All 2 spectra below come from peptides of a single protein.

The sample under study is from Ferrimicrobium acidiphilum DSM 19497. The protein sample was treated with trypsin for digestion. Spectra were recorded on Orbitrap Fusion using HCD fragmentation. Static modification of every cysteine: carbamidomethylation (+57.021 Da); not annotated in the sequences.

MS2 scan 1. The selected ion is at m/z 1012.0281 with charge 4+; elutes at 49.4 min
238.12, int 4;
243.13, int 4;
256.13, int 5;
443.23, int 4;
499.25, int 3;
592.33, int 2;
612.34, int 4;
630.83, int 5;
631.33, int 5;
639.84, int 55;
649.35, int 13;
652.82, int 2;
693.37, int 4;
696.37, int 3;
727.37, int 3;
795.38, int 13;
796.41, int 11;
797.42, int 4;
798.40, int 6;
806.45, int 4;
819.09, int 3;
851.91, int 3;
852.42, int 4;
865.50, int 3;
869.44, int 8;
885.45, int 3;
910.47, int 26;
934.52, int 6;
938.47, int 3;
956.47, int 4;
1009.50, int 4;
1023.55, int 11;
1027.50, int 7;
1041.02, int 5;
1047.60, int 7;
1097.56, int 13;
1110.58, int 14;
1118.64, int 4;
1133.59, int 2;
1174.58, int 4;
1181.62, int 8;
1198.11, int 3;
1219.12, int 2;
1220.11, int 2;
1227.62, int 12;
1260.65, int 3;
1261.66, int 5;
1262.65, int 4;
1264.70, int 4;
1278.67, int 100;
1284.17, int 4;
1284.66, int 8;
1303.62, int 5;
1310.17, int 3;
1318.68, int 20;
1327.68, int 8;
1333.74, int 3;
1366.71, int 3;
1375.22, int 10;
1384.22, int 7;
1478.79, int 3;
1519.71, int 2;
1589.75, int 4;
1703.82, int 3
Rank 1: LEAGQLDAASAFESQAIQLHLPYISLPASINFGSSSLAK
Est. probability: 99%
Alternatives: none
Assigned peaks:
PAS-H2O internal 238.12
b2+ 243.13
PAS internal 256.13
b5+ 499.25
y6+ 592.33
b6+ 612.34
y13-H2O++ 630.83
y13-H2O++ isotope 631.33
y13++ 639.84
y7+ 649.35
b7+ 727.37
b8+ 798.40
b9-NH3+ 852.42
b9+ 869.44
y9+ 910.47
b10-H2O+ 938.47
b10+ 956.47
b11-H2O+ 1009.50
y10+ 1023.55
b11+ 1027.50
b20++ 1041.02
b21++ 1097.56
y11+ 1110.58
b12+ 1174.58
y12+ 1181.62
b23++ 1227.62
y13-H2O+ 1260.65
y13+ 1278.67
b24++ 1284.17
b24++ isotope 1284.66
b13+ 1303.62
b25-H2O++ 1318.68
b25++ 1327.68
b26-H2O++ 1375.22
b26++ 1384.22
y15+ 1478.79
b16+ 1589.75

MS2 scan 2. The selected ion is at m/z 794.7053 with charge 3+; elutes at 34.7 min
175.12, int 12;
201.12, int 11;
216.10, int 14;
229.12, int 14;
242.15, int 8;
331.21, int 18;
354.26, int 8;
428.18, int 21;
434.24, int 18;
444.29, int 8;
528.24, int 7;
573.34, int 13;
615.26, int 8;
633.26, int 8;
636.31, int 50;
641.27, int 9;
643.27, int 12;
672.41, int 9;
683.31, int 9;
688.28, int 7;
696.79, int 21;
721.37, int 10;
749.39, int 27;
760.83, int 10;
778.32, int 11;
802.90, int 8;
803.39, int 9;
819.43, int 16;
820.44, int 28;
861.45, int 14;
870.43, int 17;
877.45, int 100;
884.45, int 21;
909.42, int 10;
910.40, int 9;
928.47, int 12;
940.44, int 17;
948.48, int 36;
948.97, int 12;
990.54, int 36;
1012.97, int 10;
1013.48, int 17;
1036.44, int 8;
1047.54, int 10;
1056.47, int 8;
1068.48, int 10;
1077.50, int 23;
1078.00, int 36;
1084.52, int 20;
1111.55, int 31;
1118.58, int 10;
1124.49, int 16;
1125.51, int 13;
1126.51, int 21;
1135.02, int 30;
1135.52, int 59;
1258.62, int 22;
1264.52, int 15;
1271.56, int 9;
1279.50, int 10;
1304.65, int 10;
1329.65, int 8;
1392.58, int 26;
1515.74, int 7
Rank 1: TNPNTDPQGQAFYEM[Oxidation]VELGVR
Est. probability: 99%
Alternatives: none
Assigned peaks:
y1+ 175.12
b2+ 216.10
y3+ 331.21
PNTD internal 428.18
y4+ 444.29
b5+ 528.24
y5+ 573.34
b6+ 643.27
y6+ 672.41
y7+ 819.43
y15++ 870.43
y8+ 948.48
b10-NH3+ 1036.44
y9+ 1111.55
b11+ 1124.49
y10+ 1258.62
b12+ 1271.56
y11+ 1329.65

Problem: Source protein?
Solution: Molybdate ABC transporter periplasmic substrate-binding protein (FEAC_29540, A0A0D8FQA8).

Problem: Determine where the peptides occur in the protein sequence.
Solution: TNPNTDPQGQAFYEMVELGVR (143-163), LEAGQLDAASAFESQAIQLHLPYISLPASINFGSSSLAK (195-233).

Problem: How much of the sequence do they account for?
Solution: Coverage = 60/309 residues = 19%.